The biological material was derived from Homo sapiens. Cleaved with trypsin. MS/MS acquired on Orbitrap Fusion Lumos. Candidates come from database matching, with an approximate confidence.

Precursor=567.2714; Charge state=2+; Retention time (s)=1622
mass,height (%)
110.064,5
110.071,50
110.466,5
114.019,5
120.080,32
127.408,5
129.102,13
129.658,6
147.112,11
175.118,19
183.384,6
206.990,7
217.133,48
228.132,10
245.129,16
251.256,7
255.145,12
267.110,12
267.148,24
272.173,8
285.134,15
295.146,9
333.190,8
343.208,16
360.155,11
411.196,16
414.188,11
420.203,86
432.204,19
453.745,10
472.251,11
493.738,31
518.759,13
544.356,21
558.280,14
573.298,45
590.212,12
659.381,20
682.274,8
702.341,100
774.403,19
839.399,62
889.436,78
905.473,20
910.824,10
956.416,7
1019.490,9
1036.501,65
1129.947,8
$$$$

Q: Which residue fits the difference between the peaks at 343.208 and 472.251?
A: The difference is 129.043, which corresponds to glutamate (E), residue mass 129.043.

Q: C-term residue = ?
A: The residue is arginine (R).

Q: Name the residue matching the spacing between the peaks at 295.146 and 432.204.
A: For a gap of 137.058, the match is histidine (H), with residue mass 137.059.

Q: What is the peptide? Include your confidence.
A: FFHETEAPR [very strong, 99%]

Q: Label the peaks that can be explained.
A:
702.34: y6+
420.20: y7++
839.40: y7+
110.07: immonium H
573.30: y5+
120.08: immonium F
493.74: y8++
267.15: a2+
432.20: b3+
175.12: y1+
343.21: y3+
411.20: y7-H2O++
285.13: FH internal
267.11: HE internal
255.15: y2-NH3+
414.19: b3-H2O+
472.25: y4+
295.15: b2+
272.17: y2+

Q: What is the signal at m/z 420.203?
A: The annotation at m/z 420.203 is y7++, which stands for the last 7 residues (HETEAPR), charge 2+.